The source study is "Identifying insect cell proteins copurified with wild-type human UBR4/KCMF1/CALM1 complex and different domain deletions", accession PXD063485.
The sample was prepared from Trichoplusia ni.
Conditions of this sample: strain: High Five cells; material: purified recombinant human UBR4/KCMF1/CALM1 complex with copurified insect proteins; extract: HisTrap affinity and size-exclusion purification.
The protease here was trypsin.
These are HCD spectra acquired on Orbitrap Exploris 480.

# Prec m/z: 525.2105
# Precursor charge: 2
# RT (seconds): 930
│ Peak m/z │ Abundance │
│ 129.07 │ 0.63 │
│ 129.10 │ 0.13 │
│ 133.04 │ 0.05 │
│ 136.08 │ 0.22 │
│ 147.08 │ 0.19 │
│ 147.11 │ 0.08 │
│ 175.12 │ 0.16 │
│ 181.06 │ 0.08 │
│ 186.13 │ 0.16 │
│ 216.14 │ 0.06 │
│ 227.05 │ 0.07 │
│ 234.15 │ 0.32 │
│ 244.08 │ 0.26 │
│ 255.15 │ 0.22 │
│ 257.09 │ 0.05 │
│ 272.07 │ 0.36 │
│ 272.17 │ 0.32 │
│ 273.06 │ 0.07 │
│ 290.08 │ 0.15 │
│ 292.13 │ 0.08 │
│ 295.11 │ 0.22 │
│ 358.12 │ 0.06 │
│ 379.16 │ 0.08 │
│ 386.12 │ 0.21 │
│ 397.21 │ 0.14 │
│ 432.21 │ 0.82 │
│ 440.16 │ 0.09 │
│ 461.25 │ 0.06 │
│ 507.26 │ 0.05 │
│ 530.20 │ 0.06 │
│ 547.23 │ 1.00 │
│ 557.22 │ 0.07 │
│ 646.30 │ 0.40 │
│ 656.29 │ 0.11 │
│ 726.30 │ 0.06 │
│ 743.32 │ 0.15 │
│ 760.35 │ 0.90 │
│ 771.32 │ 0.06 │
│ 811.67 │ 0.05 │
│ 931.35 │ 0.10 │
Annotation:
  175.12 y1
  272.17 y2
  432.21 y3
  547.23 y4
  646.30 y5
  760.35 y6
  290.08 b2
  255.15 y2-NH3
  530.20 y4-NH3
  743.32 y6-NH3
  272.07 b2-H2O
  386.12 b3-H2O
  133.04 imm. C(cam)
Proposed peptide: EC(cam)NVDC(cam)PR
How sure: 99%
Chemical formula: C39H64N14O16S2; Calculated monoisotopic mass: 1048.4066 Da; Mass error: -0.2 ppm; Cleavages seen: 6 of 7; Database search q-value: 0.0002; From protein: glutamine--fructose-6-phosphate transaminase (isomerizing) (LOC113492741, A0A7E5VD55); Residues the ladder does not order: E1-C2